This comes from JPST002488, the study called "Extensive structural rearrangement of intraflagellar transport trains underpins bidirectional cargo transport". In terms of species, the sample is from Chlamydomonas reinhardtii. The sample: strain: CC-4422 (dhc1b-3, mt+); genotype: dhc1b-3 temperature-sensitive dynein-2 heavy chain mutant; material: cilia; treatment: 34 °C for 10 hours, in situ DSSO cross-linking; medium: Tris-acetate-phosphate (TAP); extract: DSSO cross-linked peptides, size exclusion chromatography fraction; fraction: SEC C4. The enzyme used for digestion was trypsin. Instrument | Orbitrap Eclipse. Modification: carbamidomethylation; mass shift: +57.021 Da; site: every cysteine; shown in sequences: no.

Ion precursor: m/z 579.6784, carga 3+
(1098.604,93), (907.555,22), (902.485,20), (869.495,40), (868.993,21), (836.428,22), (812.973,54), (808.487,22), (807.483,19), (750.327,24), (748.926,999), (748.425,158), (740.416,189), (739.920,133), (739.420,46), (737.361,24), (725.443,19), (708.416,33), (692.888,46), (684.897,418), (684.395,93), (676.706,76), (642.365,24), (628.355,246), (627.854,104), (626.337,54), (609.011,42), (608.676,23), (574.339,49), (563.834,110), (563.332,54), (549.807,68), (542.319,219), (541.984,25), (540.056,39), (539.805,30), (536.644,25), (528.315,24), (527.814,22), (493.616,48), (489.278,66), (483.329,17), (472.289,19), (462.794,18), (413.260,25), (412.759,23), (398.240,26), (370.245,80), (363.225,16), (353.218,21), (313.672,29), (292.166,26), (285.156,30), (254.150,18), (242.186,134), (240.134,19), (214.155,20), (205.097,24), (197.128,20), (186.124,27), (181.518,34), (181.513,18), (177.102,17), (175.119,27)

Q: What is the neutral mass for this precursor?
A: Subtract 1.00728 from the m/z and multiply the result by 3: 1736.013 Da.

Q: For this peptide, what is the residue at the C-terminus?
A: Residue: arginine (R).

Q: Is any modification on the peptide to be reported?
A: No modification to report.

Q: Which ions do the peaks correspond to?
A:
| m/z | ion |
|---|---|
| 175.119 | y1 +R |
| 472.289 | y4 +PIS |
| 725.443 | y6 +PR |
| 363.225 | y6^2 |
| 412.759 | y7^2 +V |
| 527.814 | y9^2 +MV |
| 563.332 | y10^2 +A |
| 627.854 | y11^2 +E |
| 684.395 | y12^2 +L |
| 748.425 | y13^2 +Q |
| 541.984 | y14^3 +K |
| 242.186 | b2 +IK |
| 370.245 | b3 +Q |
| 483.329 | b4 +L |
| 708.416 | y6-NH3 |
| 807.483 | y7-NH3 |
| 739.420 | y13-H2O^2 |
| 353.218 | b3-NH3 |
| 413.260 | y7^2+i |
| 528.315 | y9^2+i |

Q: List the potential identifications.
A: IKQLEAMVVPRPISR
Estimated confidence: 99%